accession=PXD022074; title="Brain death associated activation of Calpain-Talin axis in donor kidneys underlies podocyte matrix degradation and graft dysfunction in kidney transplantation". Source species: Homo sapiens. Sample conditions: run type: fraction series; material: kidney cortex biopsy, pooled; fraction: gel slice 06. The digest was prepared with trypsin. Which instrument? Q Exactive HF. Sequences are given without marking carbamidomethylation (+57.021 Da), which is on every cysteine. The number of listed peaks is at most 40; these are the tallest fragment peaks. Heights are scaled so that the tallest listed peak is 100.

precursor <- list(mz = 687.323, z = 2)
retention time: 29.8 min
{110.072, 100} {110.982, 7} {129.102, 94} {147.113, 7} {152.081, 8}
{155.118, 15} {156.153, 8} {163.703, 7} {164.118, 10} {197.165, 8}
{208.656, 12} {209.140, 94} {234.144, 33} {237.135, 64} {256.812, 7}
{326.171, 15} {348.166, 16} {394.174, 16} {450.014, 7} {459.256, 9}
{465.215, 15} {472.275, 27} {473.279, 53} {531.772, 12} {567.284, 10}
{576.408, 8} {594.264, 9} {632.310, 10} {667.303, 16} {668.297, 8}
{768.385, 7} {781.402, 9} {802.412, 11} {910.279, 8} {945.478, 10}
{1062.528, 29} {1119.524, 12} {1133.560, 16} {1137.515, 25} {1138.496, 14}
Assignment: HVESDVLEACSK [near certain]
Mods: only the fixed ones; Calculated monoisotopic mass: 1372.6293 Da; Explained intensity: 58%; Bond coverage: 7 of 11; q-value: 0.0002; Source protein: Cohesin subunit SA-1 (STAG1, Q8WVM7); Protein positions: 627-638; Precursor neutral mass: 1372.631 Da
Peak labels: 147.113 y_1; 234.144 y_2; 394.174 y_3; 465.215 y_4; 594.264 y_5; 1137.515 y_10; 237.135 b_2; 667.303 b_6; 129.102 y_1-H2O; 348.166 b_3-H2O; 209.140 a_2; 110.072 imm. H